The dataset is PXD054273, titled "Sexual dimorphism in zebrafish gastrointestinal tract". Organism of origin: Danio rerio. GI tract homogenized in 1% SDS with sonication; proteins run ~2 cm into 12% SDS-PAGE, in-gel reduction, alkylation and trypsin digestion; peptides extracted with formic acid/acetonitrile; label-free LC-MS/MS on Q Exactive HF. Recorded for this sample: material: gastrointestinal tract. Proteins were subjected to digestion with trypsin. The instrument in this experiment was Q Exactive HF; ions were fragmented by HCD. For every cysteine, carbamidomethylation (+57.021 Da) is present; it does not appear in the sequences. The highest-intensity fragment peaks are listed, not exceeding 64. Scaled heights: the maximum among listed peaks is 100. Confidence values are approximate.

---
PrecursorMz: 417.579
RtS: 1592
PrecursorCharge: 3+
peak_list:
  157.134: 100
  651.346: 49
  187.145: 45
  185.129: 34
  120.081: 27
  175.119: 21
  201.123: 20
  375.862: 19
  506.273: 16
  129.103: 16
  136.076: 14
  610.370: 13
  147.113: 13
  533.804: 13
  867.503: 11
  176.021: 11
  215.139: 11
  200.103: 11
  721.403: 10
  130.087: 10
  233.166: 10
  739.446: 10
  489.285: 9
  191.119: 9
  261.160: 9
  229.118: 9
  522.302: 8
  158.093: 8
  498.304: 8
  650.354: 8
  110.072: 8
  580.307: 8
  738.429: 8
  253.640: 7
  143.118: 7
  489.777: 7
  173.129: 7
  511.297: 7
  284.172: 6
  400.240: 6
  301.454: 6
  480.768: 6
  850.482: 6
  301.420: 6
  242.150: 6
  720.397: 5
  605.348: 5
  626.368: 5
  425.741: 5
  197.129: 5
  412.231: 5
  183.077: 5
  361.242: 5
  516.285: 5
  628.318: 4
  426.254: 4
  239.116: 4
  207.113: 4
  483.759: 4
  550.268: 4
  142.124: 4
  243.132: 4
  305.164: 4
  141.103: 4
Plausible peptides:
  AIAQQLQHTLK: 99%
Chemical formula: C55H95N17O16
Calculated mass: 1249.7143 Da
Matched intensity: 35%
Bonds covered: 7 of 10
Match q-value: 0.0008
Protein's organism: Danio rerio
Order taken from the database: A1-I2, A3-Q4, T9-L10
Ion assignments: y1 = 147.113, y3 = 361.242, y4 = 498.304, y5 = 626.368, y6 = 739.446, y7 = 867.503, y9(2+) = 533.804, b2 = 185.129, y1-H2O = 129.103, y1-NH3 = 130.087, y7-NH3 = 850.482, y7-NH3(2+) = 425.741, y8-H2O(2+) = 489.285, y8-NH3(2+) = 489.777, a2 = 157.134, immonium H = 110.072